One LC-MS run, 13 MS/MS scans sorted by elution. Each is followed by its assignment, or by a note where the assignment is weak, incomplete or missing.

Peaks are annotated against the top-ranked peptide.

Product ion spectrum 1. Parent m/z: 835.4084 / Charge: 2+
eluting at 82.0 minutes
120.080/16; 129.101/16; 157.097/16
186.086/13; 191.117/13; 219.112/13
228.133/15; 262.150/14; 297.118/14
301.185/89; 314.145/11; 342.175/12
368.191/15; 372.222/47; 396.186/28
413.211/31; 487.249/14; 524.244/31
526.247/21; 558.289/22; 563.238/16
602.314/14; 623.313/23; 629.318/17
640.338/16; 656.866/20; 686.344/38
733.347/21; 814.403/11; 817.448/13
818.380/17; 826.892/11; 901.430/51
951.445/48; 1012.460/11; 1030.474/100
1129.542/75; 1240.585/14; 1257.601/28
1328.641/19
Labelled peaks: none
Top candidate: unknown

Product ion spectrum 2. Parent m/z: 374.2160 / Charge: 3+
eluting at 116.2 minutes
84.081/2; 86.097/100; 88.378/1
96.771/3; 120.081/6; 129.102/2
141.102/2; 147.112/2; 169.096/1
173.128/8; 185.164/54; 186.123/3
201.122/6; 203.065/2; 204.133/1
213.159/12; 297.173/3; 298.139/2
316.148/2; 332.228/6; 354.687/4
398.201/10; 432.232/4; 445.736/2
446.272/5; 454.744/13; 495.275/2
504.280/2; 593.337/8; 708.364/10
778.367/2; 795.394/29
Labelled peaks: 84.081 immonium K-NH3, 86.097 immonium L/I, 120.081 immonium F, 129.102 y1-H2O, 147.112 y1, 173.128 LS-CO internal, 185.164 a2, 201.122 LS internal, 203.065 SD internal, 213.159 b2, 297.173 y4 2+, 298.139 LSD-H2O internal, 316.148 LSD internal, 332.228 y2, 354.687 y5 2+, 398.201 y6 2+, 445.736 y7-H2O 2+, 446.272 y3, 454.744 y7 2+, 495.275 y8-H2O 2+, 504.280 y8 2+, 593.337 y4, 708.364 y5, 778.367 y6-NH3, 795.394 y6
Top candidate: LVLSDFNK[Carbamidomethyl]K (0.60); LVLSDFNKK[Carbamidomethyl] (0.15); something else (0.25)

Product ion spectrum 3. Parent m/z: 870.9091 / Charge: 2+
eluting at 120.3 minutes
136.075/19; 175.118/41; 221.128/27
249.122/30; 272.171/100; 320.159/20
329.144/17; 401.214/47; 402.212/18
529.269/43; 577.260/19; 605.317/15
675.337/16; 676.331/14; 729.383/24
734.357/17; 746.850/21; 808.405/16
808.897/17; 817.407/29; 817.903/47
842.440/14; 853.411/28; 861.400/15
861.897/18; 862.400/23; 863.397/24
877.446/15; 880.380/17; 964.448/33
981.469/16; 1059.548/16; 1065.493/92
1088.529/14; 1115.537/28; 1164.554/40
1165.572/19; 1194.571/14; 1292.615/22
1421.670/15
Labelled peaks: 175.118 y1, 221.128 a2, 249.122 b2, 320.159 b3, 329.144 AEQ internal, 577.260 b5, 605.317 y4, 676.331 b6, 734.357 y5, 746.850 y12 2+, 861.400 b8-NH3, 861.897 precursor-H2O 2+, 862.400 precursor-NH3 2+, 863.397 y6, 964.448 y7, 1065.493 y8, 1164.554 y9, 1292.615 y10, 1421.670 y11
Top candidate: TFAEQVTTEEMNK[Carbamidomethyl]R (0.65); TFAEQVTTEEM[Carbamidomethyl]NKR (0.10); something else (0.25)

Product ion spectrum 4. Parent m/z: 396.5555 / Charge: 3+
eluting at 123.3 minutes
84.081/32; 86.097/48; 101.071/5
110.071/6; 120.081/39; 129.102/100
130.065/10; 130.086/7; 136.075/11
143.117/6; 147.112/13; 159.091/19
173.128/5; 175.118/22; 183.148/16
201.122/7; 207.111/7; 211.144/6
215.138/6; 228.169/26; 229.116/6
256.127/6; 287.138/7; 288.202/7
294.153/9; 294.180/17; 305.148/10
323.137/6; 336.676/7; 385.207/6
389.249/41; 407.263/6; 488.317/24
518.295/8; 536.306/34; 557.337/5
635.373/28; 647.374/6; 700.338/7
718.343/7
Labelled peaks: 86.097 immonium L/I, 159.091 immonium W, 175.118 y1, 256.127 b2-NH3, 288.202 y2, 389.249 y3, 488.317 y4, 700.338 b6
Top candidate: SK[Carbamidomethyl]GPSWVTLR (0.20); [Carbamidomethyl]-SKGPSWVTLR (0.15); something else (0.65)

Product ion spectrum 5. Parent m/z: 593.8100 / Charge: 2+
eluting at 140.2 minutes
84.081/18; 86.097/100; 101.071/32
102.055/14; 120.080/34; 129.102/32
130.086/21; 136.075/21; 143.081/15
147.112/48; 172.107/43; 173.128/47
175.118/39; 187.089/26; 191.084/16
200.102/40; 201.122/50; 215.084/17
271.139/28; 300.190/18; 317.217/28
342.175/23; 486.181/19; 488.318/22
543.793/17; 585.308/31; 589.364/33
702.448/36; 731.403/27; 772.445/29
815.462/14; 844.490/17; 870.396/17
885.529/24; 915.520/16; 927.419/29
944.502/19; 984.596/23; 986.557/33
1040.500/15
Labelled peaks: none
Top candidate: not identified

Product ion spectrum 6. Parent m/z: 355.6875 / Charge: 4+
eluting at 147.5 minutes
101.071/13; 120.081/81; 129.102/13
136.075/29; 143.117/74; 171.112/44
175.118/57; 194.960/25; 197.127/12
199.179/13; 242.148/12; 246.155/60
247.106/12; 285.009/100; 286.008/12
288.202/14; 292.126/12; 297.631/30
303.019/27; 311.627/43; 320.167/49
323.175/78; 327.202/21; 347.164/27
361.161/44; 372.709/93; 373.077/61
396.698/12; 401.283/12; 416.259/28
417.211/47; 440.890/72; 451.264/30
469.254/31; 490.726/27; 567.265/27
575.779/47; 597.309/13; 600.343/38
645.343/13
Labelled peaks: 143.117 a2, 171.112 b2, 175.118 y1, 242.148 GLA internal, 246.155 y2, 327.202 b4, 416.259 y4, 490.726 y9 2+, 567.265 y11-NH3 2+, 575.779 y11 2+, 600.343 y6
Top candidate: VAVGINEVPSGLAR and a calcium ion in place of two protons (+37.947 Da), position not fixed by the fragments (0.90)

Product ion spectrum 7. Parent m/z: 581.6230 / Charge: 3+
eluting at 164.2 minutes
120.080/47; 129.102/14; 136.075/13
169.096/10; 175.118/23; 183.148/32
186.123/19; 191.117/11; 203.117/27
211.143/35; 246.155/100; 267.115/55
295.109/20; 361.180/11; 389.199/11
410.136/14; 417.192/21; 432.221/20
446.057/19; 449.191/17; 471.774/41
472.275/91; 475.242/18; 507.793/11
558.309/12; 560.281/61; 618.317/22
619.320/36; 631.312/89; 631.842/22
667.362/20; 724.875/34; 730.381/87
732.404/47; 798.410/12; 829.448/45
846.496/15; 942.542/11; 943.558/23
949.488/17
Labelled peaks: 120.080 immonium F, 175.118 y1, 246.155 y2, 267.115 a2, 295.109 b2, 361.180 y3, 410.136 b3, 432.221 y4, 449.191 b7-NH3 2+, 558.309 y10 2+, 560.281 y5, 631.312 y6, 631.842 y11 2+, 667.362 y12 2+, 724.875 y13 2+, 730.381 y7, 798.410 y14 2+, 829.448 y8
Top candidate: M[Oxidation]FDAFTK[Carbamidomethyl]VVAQADAR (0.75); something else (0.25)

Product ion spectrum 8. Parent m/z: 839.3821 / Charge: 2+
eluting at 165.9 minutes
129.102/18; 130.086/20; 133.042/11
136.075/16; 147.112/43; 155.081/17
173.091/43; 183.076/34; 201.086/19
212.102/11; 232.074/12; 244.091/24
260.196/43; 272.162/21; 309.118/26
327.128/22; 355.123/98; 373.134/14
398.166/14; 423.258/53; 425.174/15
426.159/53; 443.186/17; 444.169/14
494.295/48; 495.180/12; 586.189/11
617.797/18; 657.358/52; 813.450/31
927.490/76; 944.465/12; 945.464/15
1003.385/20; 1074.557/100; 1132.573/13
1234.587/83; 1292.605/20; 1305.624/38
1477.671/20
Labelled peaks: 129.102 y1-H2O, 130.086 y1-NH3, 133.042 immonium C(cam), 136.075 immonium Y, 147.112 y1, 173.091 a2, 183.076 b2-H2O, 201.086 b2, 232.074 AC[Carbamidomethyl] internal, 244.091 AGD internal, 260.196 y2, 355.123 b4-H2O, 373.134 b4, 398.166 YAY internal, 423.258 y3, 426.159 b5-H2O, 444.169 b5, 494.295 y4, 586.189 b6-H2O, 617.797 y9 2+, 657.358 y5, 813.450 y6, 927.490 y7, 1003.385 b9-H2O, 1074.557 y8, 1234.587 y9, 1305.624 y10, 1477.671 y12
Top candidate: EAGDAC[Carbamidomethyl]FNK[Formyl]YAYLK (0.90)
Elemental formula: C75H108N18O24S | Error: -0.5 ppm

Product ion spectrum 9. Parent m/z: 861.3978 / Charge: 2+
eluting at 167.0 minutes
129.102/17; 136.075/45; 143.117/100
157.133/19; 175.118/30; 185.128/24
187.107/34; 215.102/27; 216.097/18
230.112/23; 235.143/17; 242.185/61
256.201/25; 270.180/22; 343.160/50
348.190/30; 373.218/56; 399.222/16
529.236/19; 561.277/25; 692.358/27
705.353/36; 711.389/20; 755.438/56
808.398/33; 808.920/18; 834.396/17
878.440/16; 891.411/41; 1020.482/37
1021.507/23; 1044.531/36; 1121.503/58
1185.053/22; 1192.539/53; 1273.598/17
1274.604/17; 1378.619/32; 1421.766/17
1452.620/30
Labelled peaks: 175.118 y1, 187.107 a2, 215.102 b2, 343.160 b3, 373.218 y3, 529.236 b4, 561.277 y5, 834.396 y7, 891.411 y8, 1121.503 y10, 1192.539 y11, 1378.619 y12
Top candidate: DVQWATEGC[Carbamidomethyl]LGMPTR as its M+1 isotope (0.99)
Elemental formula: C72H113N21O24S2

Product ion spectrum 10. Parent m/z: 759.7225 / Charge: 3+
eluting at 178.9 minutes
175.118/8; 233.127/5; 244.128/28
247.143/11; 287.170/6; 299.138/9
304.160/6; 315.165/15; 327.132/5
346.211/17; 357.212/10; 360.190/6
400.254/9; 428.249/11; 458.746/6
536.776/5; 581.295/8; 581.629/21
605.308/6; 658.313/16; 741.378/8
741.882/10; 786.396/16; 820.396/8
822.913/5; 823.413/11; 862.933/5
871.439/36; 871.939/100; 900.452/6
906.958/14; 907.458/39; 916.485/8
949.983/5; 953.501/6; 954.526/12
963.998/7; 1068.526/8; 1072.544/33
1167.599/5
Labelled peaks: 175.118 y1, 287.170 y5 2+, 360.190 b3-H2O, 786.396 y17 2+, 900.452 y19 2+, 949.983 y20 2+, 954.526 y10
Top candidate: YTIVIDPGHGGPDPGAVGIDGLR as its M+1 isotope (0.85); something else (0.15)
Elemental formula: C101H158N28O32

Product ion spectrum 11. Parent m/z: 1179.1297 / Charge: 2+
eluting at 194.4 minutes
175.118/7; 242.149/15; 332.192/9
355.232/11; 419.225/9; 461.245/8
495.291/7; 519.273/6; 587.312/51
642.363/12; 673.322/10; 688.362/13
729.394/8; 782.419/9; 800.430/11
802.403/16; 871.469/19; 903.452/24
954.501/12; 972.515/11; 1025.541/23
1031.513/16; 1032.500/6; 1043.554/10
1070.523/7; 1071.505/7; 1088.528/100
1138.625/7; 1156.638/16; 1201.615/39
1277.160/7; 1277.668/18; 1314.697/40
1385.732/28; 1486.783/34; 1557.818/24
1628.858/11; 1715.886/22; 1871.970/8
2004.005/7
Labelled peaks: 242.149 b3, 332.192 y4, 355.232 b4, 419.225 y5, 587.312 y7, 642.363 b6, 688.362 y8, 729.394 b7, 782.419 b8-H2O, 800.430 b8, 802.403 y9, 871.469 b9, 903.452 y10, 954.501 b10-H2O, 972.515 b10, 1025.541 b11-H2O, 1031.513 y11, 1043.554 b11, 1070.523 y12-H2O, 1071.505 y12-NH3, 1088.528 y12, 1138.625 b12-H2O, 1156.638 b12, 1201.615 y13, 1314.697 y14, 1385.732 y15, 1486.783 y16, 1557.818 y17, 1628.858 y18, 1715.886 y19, 1871.970 y20
Top candidate: AVAIMK[Formyl]SAATALIGQTNTPASGGAK (0.90)
Elemental formula: C100H173N29O34S | Error: +1.2 ppm

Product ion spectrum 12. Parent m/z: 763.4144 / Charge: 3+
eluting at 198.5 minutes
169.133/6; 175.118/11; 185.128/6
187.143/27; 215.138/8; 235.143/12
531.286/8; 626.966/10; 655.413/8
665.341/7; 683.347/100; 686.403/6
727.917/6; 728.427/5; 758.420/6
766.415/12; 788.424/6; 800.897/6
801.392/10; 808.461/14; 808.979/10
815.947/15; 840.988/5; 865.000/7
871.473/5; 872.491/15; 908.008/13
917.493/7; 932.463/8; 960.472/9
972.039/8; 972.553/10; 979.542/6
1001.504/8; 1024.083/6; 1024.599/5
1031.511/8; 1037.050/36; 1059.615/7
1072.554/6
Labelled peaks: 175.118 y1, 185.128 b2, 766.415 y13 2+, 815.947 y14 2+, 872.491 y15 2+, 908.008 y16 2+, 972.039 y17 2+
Top candidate: LAC[Carbamidomethyl]QALVETSVM[Oxidation]VLTRPQVR as its M+1 isotope (0.85); something else (0.15)
Elemental formula: C97H171N29O30S2

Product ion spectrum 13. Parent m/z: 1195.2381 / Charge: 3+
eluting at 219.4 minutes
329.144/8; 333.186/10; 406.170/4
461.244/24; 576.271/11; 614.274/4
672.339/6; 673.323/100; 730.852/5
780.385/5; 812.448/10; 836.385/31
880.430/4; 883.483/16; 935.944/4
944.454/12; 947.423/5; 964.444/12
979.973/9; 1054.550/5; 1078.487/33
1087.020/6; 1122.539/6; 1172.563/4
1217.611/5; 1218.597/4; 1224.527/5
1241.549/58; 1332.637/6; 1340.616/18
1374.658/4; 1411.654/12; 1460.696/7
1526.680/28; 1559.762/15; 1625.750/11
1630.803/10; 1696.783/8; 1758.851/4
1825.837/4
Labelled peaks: none
Top candidate: unknown

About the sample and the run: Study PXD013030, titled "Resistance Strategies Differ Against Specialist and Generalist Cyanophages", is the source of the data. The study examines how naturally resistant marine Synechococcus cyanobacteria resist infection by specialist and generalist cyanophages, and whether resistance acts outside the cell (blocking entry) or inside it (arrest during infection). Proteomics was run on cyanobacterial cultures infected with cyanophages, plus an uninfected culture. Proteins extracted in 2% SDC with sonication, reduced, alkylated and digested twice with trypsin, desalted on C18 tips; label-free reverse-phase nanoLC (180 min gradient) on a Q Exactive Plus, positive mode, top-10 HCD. Recorded for this sample: organism: Synechococcus; treatment: cyanophage infection. The digesting enzyme was trypsin. Fragmentation type: HCD.